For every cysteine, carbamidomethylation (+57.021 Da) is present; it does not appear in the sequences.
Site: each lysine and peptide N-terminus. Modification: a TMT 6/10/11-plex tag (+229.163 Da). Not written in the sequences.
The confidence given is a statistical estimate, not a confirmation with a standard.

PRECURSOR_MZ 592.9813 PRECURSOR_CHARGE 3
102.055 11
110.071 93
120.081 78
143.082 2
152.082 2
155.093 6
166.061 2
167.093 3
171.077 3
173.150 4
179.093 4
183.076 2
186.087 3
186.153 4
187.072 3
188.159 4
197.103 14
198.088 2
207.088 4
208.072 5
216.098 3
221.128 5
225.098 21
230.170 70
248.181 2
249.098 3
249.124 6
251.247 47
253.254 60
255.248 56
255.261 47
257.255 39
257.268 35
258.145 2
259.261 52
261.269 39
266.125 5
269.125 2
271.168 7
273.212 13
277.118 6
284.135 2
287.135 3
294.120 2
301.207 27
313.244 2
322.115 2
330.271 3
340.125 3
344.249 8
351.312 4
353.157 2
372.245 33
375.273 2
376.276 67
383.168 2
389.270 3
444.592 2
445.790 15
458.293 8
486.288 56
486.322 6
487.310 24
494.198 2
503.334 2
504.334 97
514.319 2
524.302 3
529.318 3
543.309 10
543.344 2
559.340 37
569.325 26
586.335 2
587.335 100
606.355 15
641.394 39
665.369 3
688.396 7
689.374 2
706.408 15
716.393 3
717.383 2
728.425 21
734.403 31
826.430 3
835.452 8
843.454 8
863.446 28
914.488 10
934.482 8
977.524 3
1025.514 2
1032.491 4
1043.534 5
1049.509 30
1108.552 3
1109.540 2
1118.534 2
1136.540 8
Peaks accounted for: 376.276 (y1); 504.334 (y2); 641.394 (y3); 728.425 (y4); 843.454 (y5); 914.488 (y6); 1043.534 (y7); 301.207 (b1); 372.245 (b2); 486.288 (b3); 587.335 (b4); 734.403 (b5); 863.446 (b6); 934.482 (b7); 1049.509 (b8); 1136.540 (b9); 486.322 (y2-H2O); 487.310 (y2-NH3); 826.430 (y5-NH3); 1025.514 (y7-H2O); 569.325 (b4-H2O); 716.393 (b5-H2O); 717.383 (b5-NH3); 1032.491 (b8-NH3); 1118.534 (b9-H2O); 273.212 (a1); 344.249 (a2); 458.293 (a3); 559.340 (a4); 706.408 (a5); 835.452 (a6); 1108.552 (a9); 186.087 (internal-AN); 187.072 (internal-AD); 197.103 (internal-SH-CO); 198.088 (internal-NT-H2O); 207.088 (internal-SH-H2O); 216.098 (internal-NT); 221.128 (internal-TF-CO); 225.098 (internal-SH); 249.124 (internal-TF); 266.125 (internal-HQ); 269.125 (internal-ANT-H2O); 277.118 (internal-FE); 287.135 (internal-ANT); 322.115 (internal-DSH-H2O); 340.125 (internal-DSH); 353.157 (internal-SHQ); 102.055 (imm E); 110.071 (imm H); 120.081 (imm F); 230.170 (intact tag)
Match: AANTFEADSHQK
Confidence: 99%
Also possible: none
Modified residues: only the fixed ones
Calculated monoisotopic mass: 1775.9208 Da
Intensity explained: 67%
Bonds covered: 11 of 11
Measured neutral mass: 1775.922 Da
Order not fixed by the main ion series: none

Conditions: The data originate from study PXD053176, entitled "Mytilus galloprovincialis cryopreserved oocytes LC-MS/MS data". This one is from Mytilus galloprovincialis. Sample details: material: oocytes; multiplexed conditions: seawater control, DMSO 1.5 M, ethylene glycol 1.5 M, each cryoprotectant with flash freezing or monitored slow freezing; fraction: 3. Digestion was done with trypsin. Acquisition was done on LTQ Orbitrap Elite.